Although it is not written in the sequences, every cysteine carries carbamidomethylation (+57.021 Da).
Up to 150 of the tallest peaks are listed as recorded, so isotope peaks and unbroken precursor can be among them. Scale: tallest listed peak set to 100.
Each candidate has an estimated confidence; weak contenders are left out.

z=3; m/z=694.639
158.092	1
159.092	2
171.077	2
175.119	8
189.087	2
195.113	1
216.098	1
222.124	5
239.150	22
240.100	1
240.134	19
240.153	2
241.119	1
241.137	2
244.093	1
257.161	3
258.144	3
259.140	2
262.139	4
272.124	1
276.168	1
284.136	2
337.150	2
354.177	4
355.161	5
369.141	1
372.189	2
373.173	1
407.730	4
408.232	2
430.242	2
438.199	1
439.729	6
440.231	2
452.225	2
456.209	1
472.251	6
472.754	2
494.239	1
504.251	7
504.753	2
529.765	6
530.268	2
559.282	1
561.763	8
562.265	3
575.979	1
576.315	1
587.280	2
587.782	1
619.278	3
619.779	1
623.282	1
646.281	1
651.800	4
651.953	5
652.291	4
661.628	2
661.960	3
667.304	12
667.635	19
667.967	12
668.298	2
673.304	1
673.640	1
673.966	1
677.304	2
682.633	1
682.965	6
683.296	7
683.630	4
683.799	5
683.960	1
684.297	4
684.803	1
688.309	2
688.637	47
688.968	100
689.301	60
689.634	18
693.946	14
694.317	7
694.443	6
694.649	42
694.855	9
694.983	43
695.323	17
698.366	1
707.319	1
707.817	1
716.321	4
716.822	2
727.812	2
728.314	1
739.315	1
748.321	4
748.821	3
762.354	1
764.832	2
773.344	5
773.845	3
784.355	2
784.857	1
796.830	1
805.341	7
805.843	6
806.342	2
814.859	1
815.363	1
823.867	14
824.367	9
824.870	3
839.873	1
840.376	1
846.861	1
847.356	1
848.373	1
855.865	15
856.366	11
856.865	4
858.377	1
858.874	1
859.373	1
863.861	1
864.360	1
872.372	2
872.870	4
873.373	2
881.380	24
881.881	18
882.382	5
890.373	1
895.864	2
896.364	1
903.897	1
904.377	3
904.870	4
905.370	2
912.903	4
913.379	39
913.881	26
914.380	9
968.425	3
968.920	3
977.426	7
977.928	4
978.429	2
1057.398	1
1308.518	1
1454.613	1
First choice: QKN(+0.98)TNEEDDEVREAM(+15.99)TR
Posterior probability: 99%
Competing matches: n/a
Chemical formula: C80H132N26O37S; Share of listed intensity explained: 67%; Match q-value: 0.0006; Organism: Homo sapiens; Stretches of unproven order: V11-R12, A14-M15
Fragment annotation: 158.092 [y1-NH3]; 175.119 [y1]; 216.098 [int TN]; 239.150 [b2-H2O]; 240.134 [b2-NH3]; 240.153 [b2-H2O+i]; 241.137 [b2-NH3+i]; 244.093 [int NE]; 257.161 [b2]; 259.140 [y2-NH3]; 276.168 [y2]; 354.177 [b3-H2O]; 355.161 [b3-NH3]; 372.189 [b3]; 407.730 [y7-CH4SO²⁺]; 408.232 [y7-CH4SO²⁺+i]; 430.242 [y4-CH4SO]; 439.729 [y7²⁺]; 440.231 [y7²⁺+i]; 456.209 [b4-NH3]; 472.251 [y8-CH4SO²⁺]; 472.754 [y8-CH4SO²⁺+i]; 494.239 [y4]; 504.251 [y8²⁺]; 504.753 [y8²⁺+i]; 529.765 [y9-CH4SO²⁺]; 530.268 [y9-CH4SO²⁺+i]; 559.282 [a5]; 561.763 [y9²⁺]; 562.265 [y9²⁺+i]; 587.280 [b5]; 619.278 [y10²⁺]; 619.779 [y10²⁺+i]; 623.282 [y5]; 651.953 [y16³⁺]; 652.291 [y16³⁺+i]; 673.304 [prec-CH4SO³⁺]; 673.640 [prec-CH4SO³⁺+i]; 688.637 [prec-H2O³⁺]; 688.968 [prec-NH3³⁺]; 689.301 [prec-NH3³⁺+i]; 689.634 [prec-NH3³⁺+2i]; 716.321 [b6]; 739.315 [y12-H2O²⁺]; 748.321 [y12²⁺]; 748.821 [y12²⁺+i]; 762.354 [y6-NH3]; 773.344 [y13-CH4SO²⁺]; 773.845 [y13-CH4SO²⁺+i]; 796.830 [y13-NH3²⁺]; 805.341 [y13²⁺]; 805.843 [y13²⁺+i]; 806.342 [y13²⁺+2i]; 823.867 [y14-CH4SO²⁺]; 824.367 [y14-CH4SO²⁺+i]; 824.870 [y14-CH4SO²⁺+2i]; 846.861 [y14-H2O²⁺]; 847.356 [y14-H2O²⁺+i]; 855.865 [y14²⁺]; 856.366 [y14²⁺+i]; 856.865 [y14²⁺+2i]; 881.380 [y15-CH4SO²⁺]; 881.881 [y15-CH4SO²⁺+i]; 882.382 [y15-CH4SO²⁺+2i]; 904.377 [y15-H2O²⁺]; 904.870 [y15-NH3²⁺]; 905.370 [y15-NH3²⁺+i]; 913.379 [y15²⁺]; 913.881 [y15²⁺+i]; 914.380 [y15²⁺+2i]; 968.425 [y16-H2O²⁺]; 968.920 [y16-H2O²⁺+i]; 977.426 [y16²⁺]; 977.928 [y16²⁺+i]; 978.429 [y16²⁺+2i]; 1057.398 [b9-H2O]

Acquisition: Species of origin: Homo sapiens. MRN (Expi293F) with 80 bp dsDNA, ATP and ATM crosslinked with BS3, SDS-PAGE, in-gel trypsin digestion, C18 StageTips; EASY-nLC 1200 55 cm C18 column, Orbitrap Exploris 480 DDA top10, stepped HCD; xiSEARCH crosslink search. Sample conditions: material: purified recombinant MRN complex with ATM and DNA; strain: Expi293F (expression host); treatment: BS3 crosslinking with 80 bp dsDNA, ATP and ATM; extract: in-gel trypsin digest. Proteins were digested with trypsin. Acquisition instrument: Orbitrap Exploris 480. Multiply charged fragments may be listed at their singly charged m/z, since the data were charge-deconvoluted.